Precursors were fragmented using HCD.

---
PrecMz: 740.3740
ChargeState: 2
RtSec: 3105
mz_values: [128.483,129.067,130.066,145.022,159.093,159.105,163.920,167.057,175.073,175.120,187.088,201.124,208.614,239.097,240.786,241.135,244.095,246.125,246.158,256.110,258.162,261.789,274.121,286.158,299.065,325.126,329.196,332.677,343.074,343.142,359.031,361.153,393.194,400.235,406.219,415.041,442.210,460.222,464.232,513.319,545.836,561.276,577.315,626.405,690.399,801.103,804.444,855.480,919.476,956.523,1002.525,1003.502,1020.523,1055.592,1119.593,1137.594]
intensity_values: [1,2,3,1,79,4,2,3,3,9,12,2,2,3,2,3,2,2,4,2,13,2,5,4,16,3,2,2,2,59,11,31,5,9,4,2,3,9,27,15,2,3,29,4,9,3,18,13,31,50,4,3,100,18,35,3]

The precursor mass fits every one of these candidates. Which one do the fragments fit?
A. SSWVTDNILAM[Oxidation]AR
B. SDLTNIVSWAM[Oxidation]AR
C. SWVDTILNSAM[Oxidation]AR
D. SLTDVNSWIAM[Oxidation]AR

Select A (SSWVTDNILAM[Oxidation]AR).

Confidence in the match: very high, 99%
Peak assignments:
* 159.093 = immonium W
* 175.073 = b2
* 175.120 = y1
* 201.124 = VT internal
* 246.125 = SW-CO internal
* 246.158 = y2
* 256.110 = SW-H2O internal
* 258.162 = WV-CO internal
* 274.121 = SW internal
* 286.158 = WV internal
* 329.196 = y3-CH4SO
* 343.142 = b3-H2O
* 361.153 = b3
* 393.194 = y3
* 400.235 = y4-CH4SO
* 442.210 = b4-H2O
* 460.222 = b4
* 464.232 = y4
* 513.319 = y5-CH4SO
* 561.276 = b5
* 577.315 = y5
* 626.405 = y6-CH4SO
* 690.399 = y6
* 804.444 = y7
* 855.480 = y8-CH4SO
* 919.476 = y8
* 956.523 = y9-CH4SO
* 1003.502 = y9-NH3
* 1020.523 = y9
* 1055.592 = y10-CH4SO
* 1119.593 = y10